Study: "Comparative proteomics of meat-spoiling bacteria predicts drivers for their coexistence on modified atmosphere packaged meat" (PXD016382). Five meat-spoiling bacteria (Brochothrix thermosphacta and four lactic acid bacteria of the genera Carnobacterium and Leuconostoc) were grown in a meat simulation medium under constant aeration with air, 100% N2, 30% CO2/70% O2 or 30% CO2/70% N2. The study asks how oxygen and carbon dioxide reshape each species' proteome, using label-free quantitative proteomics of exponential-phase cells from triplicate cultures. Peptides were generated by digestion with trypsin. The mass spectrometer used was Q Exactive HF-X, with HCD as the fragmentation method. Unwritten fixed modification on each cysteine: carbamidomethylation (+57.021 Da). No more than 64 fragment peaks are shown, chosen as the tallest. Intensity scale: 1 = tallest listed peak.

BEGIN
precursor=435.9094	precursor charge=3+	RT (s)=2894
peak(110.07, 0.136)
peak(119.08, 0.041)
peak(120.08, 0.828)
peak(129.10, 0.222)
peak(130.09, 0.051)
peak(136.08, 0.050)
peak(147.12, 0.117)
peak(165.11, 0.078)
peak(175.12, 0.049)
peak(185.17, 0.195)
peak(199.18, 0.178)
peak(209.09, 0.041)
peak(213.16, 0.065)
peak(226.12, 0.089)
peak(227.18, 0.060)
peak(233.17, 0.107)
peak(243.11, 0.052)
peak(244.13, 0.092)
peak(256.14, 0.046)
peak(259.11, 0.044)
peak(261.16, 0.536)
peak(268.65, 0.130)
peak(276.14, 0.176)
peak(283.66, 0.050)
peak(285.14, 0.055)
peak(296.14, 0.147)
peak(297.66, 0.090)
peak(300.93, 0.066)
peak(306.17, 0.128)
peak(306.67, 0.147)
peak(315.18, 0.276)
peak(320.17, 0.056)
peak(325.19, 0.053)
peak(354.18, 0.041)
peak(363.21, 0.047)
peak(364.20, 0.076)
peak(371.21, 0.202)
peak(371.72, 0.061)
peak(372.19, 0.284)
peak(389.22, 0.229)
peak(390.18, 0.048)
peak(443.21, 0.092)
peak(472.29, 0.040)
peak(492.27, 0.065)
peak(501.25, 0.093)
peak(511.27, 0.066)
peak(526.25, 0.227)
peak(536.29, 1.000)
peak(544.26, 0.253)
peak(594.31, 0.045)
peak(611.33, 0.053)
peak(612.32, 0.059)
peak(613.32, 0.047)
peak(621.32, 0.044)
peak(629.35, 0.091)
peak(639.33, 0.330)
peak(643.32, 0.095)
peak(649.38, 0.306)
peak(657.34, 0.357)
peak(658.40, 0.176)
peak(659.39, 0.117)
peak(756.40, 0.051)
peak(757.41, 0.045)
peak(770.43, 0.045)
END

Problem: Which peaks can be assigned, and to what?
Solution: 110.07 (imm(H)), 120.08 (imm(F)), 129.10 (y1-H2O), 130.09 (y1-NH3), 147.12 (y1), 199.18 (internal LL-CO), 227.18 (internal LL), 243.11 (internal QN), 244.13 (y2-NH3), 261.16 (y2), 268.65 (y4^2), 276.14 (internal FQ), 285.14 (internal HF), 296.14 (b3), 320.17 (b6-H2O^2), 325.19 (y5^2), 371.21 (y3-H2O), 372.19 (y3-NH3), 389.22 (y3), 390.18 (internal FQN), 443.21 (b4), 526.25 (b5-H2O), 536.29 (y4), 544.26 (b5), 629.35 (a6), 639.33 (b6-H2O), 649.38 (y5), 657.34 (b6), 770.43 (b7)

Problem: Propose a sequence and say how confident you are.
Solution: GTHFTLLFQNK 99%

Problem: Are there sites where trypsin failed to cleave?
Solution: Missed sites: 0.